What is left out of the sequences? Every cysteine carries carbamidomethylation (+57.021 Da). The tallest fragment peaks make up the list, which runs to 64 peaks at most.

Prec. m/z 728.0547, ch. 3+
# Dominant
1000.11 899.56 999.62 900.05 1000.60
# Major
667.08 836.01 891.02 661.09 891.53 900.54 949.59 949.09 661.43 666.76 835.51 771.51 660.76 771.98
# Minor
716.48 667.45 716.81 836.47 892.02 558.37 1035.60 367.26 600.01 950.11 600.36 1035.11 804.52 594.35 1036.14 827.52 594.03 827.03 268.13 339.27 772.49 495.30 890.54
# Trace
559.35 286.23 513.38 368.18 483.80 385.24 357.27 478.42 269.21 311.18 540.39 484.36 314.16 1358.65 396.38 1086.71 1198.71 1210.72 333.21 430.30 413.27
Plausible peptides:
1) IATVQQAIDYISAHLPKQDA [very high]
Molecular formula: C97H156N26O31; Monoisotopic mass: 2181.1430 Da; Precursor mass error: -0.3 ppm; Explained intensity: 33%; Cleavages seen: 8 of 19; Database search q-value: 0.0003; Taxon: Acidithiobacillus caldus; Observed mass: 2181.142 Da; Residues whose order the peaks leave open: A7-I11, S12-L15, P16-A20
What each peak is:
899.56	y16 2+
999.62	y18 2+
667.08	y18 3+
949.09	y17 2+
835.51	y15 2+
771.51	y14 2+
558.37	y5
367.26	b4-H2O
600.01	b11-H2O 2+ or y16 3+
1035.11	y19 2+
268.13	b3-H2O
495.30	b5-H2O
890.54	y16-H2O 2+
559.35	y5 isotope
286.23	b3
513.38	b5
368.18	b4-H2O isotope
483.80	y9 2+
385.24	b4
357.27	a4

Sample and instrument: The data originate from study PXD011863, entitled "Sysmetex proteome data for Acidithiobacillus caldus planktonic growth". This one is from Acidithiobacillus caldus. Conditions of this sample: material: planktonic cells. Digestion enzyme: trypsin. The mass spectrometer used for acquisition was LTQ Orbitrap Elite. Fragment tolerance: 0.5 m/z.